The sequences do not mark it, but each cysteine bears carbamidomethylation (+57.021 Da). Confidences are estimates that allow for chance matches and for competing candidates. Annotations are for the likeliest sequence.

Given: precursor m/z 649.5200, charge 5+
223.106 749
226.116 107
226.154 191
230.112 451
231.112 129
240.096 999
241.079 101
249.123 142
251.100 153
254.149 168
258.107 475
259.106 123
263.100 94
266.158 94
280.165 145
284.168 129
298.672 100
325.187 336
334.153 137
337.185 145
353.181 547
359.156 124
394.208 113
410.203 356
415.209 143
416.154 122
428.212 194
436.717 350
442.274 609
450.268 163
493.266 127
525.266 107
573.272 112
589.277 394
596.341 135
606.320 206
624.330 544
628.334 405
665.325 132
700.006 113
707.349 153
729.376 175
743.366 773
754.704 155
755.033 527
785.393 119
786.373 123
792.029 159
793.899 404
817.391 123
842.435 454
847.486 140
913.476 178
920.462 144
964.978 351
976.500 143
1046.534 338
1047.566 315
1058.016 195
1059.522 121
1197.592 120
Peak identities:
* 230.112 = a2
* 240.096 = b2-H2O
* 241.079 = b2-NH3
* 254.149 = int(GPV)
* 258.107 = b2
* 266.158 = y2-H2O
* 284.168 = y2
* 353.181 = b3-H2O
* 359.156 = int(TQE)
* 410.203 = b4-H2O
* 415.209 = y3
* 416.154 = int(WDN)
* 428.212 = b4
* 525.266 = b5
* 596.341 = a6
* 606.320 = b6-H2O
* 624.330 = b6
* 665.325 = y11(2+)
* 729.376 = y12(2+)
* 754.704 = y18(3+)
* 785.393 = y13-NH3(2+)
* 793.899 = y13(2+)
* 964.978 = y16(2+)
* 1058.016 = y17(2+)
Assignment: EQLGPVTQEFWDNLEKETASLRQEMHK 90%
Molecular formula: C141H219N39O47S | Precursor error: -0.9 ppm | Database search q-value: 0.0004 | Source protein: Apolipoprotein A-I (APOA1, P15497) | Protein positions: 85-111

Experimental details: Species listed for the study: Aedes aegypti and Dengue virus. Proteolytic enzyme: trypsin.